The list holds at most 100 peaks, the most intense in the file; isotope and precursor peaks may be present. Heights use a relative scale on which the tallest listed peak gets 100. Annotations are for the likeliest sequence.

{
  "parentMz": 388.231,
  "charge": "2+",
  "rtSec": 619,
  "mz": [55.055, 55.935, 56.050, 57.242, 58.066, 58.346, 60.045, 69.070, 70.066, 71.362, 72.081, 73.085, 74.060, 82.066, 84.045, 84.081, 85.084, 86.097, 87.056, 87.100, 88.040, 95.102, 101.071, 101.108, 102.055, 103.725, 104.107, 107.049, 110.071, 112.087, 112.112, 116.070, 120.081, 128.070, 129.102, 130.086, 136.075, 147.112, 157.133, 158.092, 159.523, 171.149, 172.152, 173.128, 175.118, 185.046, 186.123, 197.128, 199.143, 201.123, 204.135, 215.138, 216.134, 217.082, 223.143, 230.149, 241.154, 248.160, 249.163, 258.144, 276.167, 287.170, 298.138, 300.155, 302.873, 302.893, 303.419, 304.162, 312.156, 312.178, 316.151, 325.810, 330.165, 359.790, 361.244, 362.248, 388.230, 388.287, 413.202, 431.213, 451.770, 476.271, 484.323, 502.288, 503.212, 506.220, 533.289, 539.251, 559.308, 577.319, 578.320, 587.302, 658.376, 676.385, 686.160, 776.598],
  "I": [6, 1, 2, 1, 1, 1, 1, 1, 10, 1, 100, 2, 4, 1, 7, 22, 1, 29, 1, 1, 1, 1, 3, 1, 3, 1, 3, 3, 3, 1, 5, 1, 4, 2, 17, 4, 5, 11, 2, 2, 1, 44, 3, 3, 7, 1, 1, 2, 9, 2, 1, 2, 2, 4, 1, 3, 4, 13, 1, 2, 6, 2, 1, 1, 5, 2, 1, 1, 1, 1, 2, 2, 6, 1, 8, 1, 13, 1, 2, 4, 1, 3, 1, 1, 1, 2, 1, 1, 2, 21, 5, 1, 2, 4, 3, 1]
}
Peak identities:
- 147.112: y1+
- 248.160: y2+
- 361.244: y3+
- 577.319: y5+
- 676.385: y6+
- 199.143: b2+
- 129.102: y1-H2O+
- 130.086: y1-NH3+
- 230.149: y2-H2O+
- 559.308: y5-H2O+
- 658.376: y6-H2O+
- 171.149: a2+
- 388.230: precursor++
- 173.128: SL-CO internal
- 197.128: LT-H2O internal
- 201.123: SL internal
- 215.138: LT internal
- 217.082: ES internal
- 298.138: VES-H2O internal
- 312.156: ESL-H2O internal
- 316.151: VES internal
- 330.165: ESL internal
- 431.213: ESLT internal
- 60.045: immonium S
- 72.081: immonium V
- 74.060: immonium T
- 84.045: immonium E-H2O
- 84.081: immonium K-NH3
- 86.097: immonium L/I
- 101.108: immonium K
- 102.055: immonium E
- 73.085: immonium V isotope
- 85.084: immonium K-NH3 isotope
- 87.100: immonium L/I isotope
- 172.152: a2+ isotope
- 249.163: y2+ isotope
- 362.248: y3+ isotope
- 578.320: y5+ isotope
Top candidate: VVESLTK (prob. 0.95)
Chemical formula: C34H62N8O12 | Theoretical neutral mass: 774.4487 Da | Intensity explained: 75% | Bond coverage: 5 of 6 | Protein's organism: Mus musculus | Order not fixed by the main ion series: E3-S4

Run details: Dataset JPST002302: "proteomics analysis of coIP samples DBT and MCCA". Organism(s): Mus musculus. Proteins were cut into peptides with trypsin. Note that the data were acquired on Q Exactive with HCD fragmentation.